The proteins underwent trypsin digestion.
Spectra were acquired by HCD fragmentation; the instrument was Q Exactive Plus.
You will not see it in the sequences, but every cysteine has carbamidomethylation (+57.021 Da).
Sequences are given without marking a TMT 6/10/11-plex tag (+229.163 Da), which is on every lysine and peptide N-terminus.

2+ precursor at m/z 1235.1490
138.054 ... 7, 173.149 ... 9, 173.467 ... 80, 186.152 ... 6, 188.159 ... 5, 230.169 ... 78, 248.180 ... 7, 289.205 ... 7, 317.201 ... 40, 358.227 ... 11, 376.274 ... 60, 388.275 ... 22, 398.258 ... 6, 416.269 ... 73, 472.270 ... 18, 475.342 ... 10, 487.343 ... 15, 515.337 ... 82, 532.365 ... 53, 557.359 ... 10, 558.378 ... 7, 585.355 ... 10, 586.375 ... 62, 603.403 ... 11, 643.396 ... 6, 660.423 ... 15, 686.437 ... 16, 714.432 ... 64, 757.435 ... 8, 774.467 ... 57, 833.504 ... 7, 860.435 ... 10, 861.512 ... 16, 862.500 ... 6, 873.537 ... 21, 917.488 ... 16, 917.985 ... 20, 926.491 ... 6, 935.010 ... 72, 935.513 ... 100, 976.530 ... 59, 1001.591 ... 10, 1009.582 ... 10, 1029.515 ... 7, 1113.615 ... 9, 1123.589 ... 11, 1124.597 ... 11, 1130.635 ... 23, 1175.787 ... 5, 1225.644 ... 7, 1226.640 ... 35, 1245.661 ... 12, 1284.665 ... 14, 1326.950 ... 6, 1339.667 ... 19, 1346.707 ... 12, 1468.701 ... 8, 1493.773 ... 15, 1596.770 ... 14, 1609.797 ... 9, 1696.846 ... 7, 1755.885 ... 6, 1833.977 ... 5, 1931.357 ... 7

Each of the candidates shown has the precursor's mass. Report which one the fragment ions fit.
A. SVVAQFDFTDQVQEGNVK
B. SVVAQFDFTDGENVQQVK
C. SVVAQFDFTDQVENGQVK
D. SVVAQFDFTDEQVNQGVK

Option D.

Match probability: 99%
Assigned peaks:
230.169: whole tag
289.205: a1
317.201: b1
376.274: y1
388.275: a2
398.258: b2-H2O
416.269: b2
475.342: y2
487.343: a3
515.337: b3
532.365: y3
558.378: a4
586.375: b4
643.396: y4-NH3
660.423: y4
686.437: a5
714.432: b5
757.435: y5-NH3
774.467: y5
873.537: y6
976.530: b7
1001.591: y7
1113.615: y8-NH3
1123.589: b8
1124.597: b8 M+1
1130.635: y8
1226.640: precursor-NH3^2
1245.661: y9
1339.667: b10
1346.707: y10
1468.701: b11
1493.773: y11
1596.770: b12
1755.885: y13